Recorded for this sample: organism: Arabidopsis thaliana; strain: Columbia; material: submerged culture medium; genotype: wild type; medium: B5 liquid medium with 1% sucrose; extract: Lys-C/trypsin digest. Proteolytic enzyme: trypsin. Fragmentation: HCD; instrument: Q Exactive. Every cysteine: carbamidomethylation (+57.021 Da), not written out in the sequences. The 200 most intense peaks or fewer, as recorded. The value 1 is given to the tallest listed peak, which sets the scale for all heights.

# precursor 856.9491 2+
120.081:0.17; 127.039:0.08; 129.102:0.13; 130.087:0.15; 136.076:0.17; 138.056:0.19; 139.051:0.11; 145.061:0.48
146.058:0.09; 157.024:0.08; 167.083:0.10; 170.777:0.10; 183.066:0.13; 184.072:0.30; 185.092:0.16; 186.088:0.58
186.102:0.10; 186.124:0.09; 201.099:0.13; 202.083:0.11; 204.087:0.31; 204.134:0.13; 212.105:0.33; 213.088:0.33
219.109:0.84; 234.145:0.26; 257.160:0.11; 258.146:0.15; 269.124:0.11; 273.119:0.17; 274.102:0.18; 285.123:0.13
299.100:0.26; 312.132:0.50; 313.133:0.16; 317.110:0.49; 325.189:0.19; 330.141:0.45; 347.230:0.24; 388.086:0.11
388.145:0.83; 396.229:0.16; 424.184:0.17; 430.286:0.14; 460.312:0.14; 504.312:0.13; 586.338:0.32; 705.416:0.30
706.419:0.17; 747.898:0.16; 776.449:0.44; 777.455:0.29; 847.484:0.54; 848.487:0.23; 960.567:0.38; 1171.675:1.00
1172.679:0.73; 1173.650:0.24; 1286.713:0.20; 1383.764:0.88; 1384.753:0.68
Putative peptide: GSGQPDPNLAASSALLSK
Certainty: 90%
Alternative assignments: none found
Mods: none
Theoretical neutral mass: 1711.8741 Da
Error: +5.6 ppm
Explained intensity: 61%
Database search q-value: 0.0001
Measured neutral mass: 1711.884 Da
Residues the ladder does not order: G1-S2, P7-N8, S12-A14, S17-K18
Ions assigned: {"234.145": "y2", "347.230": "y3", "460.312": "y4", "705.416": "y7", "776.449": "y8", "847.484": "y9", "960.567": "y10", "1171.675": "y12", "586.338": "y12(2+)", "1286.713": "y13", "1383.764": "y14", "145.061": "b2", "202.083": "b3", "330.141": "b4", "129.102": "y1-H2O", "130.087": "y1-NH3", "747.898": "y15-NH3(2+)", "184.072": "b3-H2O", "312.132": "b4-H2O", "185.092": "PD-CO internal", "186.088": "GQ internal", "212.105": "PN internal", "213.088": "PD internal", "273.119": "SGQ internal", "325.189": "PNL internal", "424.184": "PDPN internal", "313.133": "b4-H2O iso1", "706.419": "y7 iso1", "777.455": "y8 iso1", "848.487": "y9 iso1", "1172.679": "y12 iso1"}